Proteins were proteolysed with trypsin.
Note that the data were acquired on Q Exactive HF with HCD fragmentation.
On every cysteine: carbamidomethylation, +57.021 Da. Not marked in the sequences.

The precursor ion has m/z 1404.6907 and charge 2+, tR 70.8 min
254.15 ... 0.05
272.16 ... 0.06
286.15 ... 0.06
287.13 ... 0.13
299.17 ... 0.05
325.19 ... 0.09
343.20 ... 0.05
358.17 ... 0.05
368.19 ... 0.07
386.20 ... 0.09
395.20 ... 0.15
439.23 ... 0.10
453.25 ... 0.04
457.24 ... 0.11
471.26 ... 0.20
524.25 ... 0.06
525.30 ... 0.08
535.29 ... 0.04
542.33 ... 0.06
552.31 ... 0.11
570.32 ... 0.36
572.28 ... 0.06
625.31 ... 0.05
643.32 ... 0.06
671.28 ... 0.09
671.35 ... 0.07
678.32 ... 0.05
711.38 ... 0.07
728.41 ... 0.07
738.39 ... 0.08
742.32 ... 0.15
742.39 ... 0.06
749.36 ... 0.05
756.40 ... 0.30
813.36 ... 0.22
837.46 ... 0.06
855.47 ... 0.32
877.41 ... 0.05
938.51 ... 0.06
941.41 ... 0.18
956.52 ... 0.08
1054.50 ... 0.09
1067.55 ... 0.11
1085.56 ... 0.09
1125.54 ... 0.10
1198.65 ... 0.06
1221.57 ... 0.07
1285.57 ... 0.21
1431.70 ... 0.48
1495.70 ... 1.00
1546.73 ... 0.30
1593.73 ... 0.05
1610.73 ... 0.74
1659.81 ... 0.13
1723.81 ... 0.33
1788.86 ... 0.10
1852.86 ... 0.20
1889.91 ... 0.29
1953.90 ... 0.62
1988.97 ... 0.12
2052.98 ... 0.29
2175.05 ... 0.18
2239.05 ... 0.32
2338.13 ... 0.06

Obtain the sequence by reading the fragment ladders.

The precursor ion at m/z 1404.6907 carries charge 2+, so its neutral mass is 2807.367 Da.

Beginning at water plus a proton (19.018), read the y ions from the C-terminus:
y? 395.20: +376.18 = a gap of unknown composition
y? 524.25: +129.05 = E
y? 671.28: +147.03 = M(+15.99)
y? 742.32: +71.04 = A
y? 813.36: +71.04 = A
y? 941.41: +128.05 = Q
y? 1054.50: +113.09 = L/I
y? 1125.54: +71.04 = A
y? 1285.57: +160.03 = C(+57.02)
y? 1495.70: +210.13 = possibly L/I + P (order not shown)
y? 1610.73: +115.03 = D
y? 1723.81: +113.08 = L/I
y? 1852.86: +129.05 = E
y? 1953.90: +101.04 = T
y? 2052.98: +99.08 = V
y? 2239.05: +186.07 = W
y? 2338.13: +99.08 = V
From: last y ion; to: whole peptide (MH+); difference: 470.24 = a gap of unknown composition

b-ion ladder, read starting at the N-terminus, from a single proton (1.007):
b? 272.16: +271.15 = a gap of unknown composition
b? 343.20: +71.04 = A
b? 471.26: +128.06 = Q
b? 570.32: +99.06 = V
b? 756.40: +186.08 = W
b? 855.47: +99.07 = V
b? 956.52: +101.05 = T
b? 1085.56: +129.04 = E
b? 1198.65: +113.09 = L/I

Combined: [gap 271.15]AQVWVTELD[gap 210.13]CALQAAM[Oxidation]E[gap 376.18]. These steps give only the mass of each gap. Any L could be I.

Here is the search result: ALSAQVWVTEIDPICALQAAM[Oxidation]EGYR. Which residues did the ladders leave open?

271.15 = ALS (calculated 271.153)
210.13 = PI (calculated 210.137)
376.18 = GYR (calculated 376.186)
The peptide's calculated mass is 2807.362 Da.

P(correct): 0.99
Identified fragments: 254.15 is b3-H2O | 272.16 is b3 | 286.15 is internal-VW | 287.13 is internal-SAQ | 299.17 is internal-AQV | 325.19 is b4-H2O | 343.20 is b4 | 386.20 is internal-SAQV | 395.20 is y3 | 453.25 is b5-H2O | 471.26 is b5 | 524.25 is y4 | 542.33 is a6 | 552.31 is b6-H2O | 570.32 is b6 | 671.28 is y5 | 678.32 is y6-CH4SO | 728.41 is a7 | 738.39 is b7-H2O | 742.32 is y6 | 749.36 is y7-CH4SO | 756.40 is b7 | 813.36 is y7 | 837.46 is b8-H2O | 855.47 is b8 | 877.41 is y8-CH4SO | 938.51 is b9-H2O | 941.41 is y8 | 956.52 is b9 | 1054.50 is y9 | 1067.55 is b10-H2O | 1085.56 is b10 | 1125.54 is y10 | 1198.65 is b11 | 1221.57 is y11-CH4SO | 1285.57 is y11 | 1431.70 is y13-CH4SO | 1495.70 is y13 | 1546.73 is y14-CH4SO | 1610.73 is y14 | 1659.81 is y15-CH4SO | 1723.81 is y15 | 1788.86 is y16-CH4SO | 1852.86 is y16 | 1889.91 is y17-CH4SO | 1953.90 is y17 | 1988.97 is y18-CH4SO | 2052.98 is y18 | 2175.05 is y19-CH4SO | 2239.05 is y19 | 2338.13 is y20